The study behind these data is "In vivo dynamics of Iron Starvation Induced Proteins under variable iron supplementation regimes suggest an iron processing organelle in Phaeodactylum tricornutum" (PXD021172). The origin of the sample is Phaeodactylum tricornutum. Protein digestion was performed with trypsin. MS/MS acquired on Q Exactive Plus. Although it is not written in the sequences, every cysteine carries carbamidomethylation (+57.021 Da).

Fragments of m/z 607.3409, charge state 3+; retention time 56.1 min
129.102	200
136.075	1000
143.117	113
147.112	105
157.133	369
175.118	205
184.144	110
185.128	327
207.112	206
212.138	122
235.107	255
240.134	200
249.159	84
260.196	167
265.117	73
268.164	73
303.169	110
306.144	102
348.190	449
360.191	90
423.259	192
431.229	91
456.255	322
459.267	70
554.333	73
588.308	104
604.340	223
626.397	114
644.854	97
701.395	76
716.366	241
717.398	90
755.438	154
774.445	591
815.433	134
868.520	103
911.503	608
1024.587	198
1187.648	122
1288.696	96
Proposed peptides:
1. IAYALTYIHGIGLTSAR (prob. 99%)
PTMs: none; Molecular formula: C84H134N22O23; Backbone bonds with an ion: 10 of 16; Protein match: Small ribosomal subunit protein uS13c (rps13, A0T0J8); Protein positions: 15-31; Taxon: Phaeodactylum tricornutum
Ions assigned: 136.08: imm(Y), 157.13: a2, 175.12: y1, 185.13: b2, 207.11: int(AY-CO), 235.11: int(AY), 265.12: int(TY), 306.14: int(AYA), 348.19: b3, 456.26: y9++, 604.34: y6, 644.85: y12++, 701.40: y13++, 774.45: y8, 911.50: y9, 1024.59: y10, 1187.65: y11, 1288.70: y12